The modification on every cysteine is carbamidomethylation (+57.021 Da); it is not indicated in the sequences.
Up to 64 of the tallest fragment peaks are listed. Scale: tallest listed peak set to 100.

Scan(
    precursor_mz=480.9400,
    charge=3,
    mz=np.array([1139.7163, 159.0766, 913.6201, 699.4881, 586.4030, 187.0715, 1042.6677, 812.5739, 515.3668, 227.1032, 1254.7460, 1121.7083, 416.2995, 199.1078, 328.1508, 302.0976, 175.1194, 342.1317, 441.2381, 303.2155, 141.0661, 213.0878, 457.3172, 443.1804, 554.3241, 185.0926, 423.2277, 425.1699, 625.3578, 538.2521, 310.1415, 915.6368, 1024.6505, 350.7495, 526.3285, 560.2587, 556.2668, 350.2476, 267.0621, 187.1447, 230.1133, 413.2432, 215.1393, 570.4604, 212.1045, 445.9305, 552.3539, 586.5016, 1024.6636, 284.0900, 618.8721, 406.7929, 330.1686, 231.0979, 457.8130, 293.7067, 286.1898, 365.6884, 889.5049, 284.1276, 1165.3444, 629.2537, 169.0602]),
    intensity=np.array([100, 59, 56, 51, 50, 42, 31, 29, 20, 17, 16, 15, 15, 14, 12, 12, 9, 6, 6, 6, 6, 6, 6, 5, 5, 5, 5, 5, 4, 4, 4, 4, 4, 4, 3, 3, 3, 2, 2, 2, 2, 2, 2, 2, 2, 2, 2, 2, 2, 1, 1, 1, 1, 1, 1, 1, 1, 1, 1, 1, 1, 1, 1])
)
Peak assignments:
175.1194 y1 +R
303.2155 y2 +K
416.2995 y3 +I
515.3668 y4 +V
586.4030 y5 +A
293.7067 y5(2+)
699.4881 y6 +L
350.2476 y6(2+)
812.5739 y7 +L
406.7929 y7(2+)
913.6201 y8 +T
457.3172 y8(2+)
1042.6677 y9 +E
1139.7163 y10 +P
1254.7460 y11 +D
187.0715 b2 +DA
302.0976 b3 +D
286.1898 y2-NH3
1024.6505 y9-H2O
1121.7083 y10-H2O
618.8721 y11-H2O(2+)
169.0602 b2-H2O
284.0900 b3-H2O
159.0766 a2
185.0926 int DP-CO
187.1447 int TL-CO
199.1078 int PE-CO
213.0878 int DP
215.1393 int TL
227.1032 int PE
231.0979 int ET
284.1276 int ADP
310.1415 int PET-H2O
328.1508 int PET
342.1317 int DPE
441.2381 int PETL
443.1804 int DPET
554.3241 int PETLL
625.3578 int PETLLA
Call: DADPETLLAVIKR
Estimated probability: 99%
Molecular formula: C63H109N17O21
Share of listed intensity explained: 91%
Bonds covered: 11 of 12
Taxon: Trichoplusia ni
Measured neutral mass: 1439.798 Da
Order not shown by the fragments: D1-A2

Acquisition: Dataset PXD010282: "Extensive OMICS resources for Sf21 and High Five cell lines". The study's record names Spodoptera frugiperda and Trichoplusia ni. The sample: strain: High Five; material: cells; extract: tryptic peptides, high pH reversed-phase prefractionated; method: MaxQuant Andromeda peak list, HCD FTMS. enzyme=trypsin. Note that fragments of known charge are reported as if singly charged.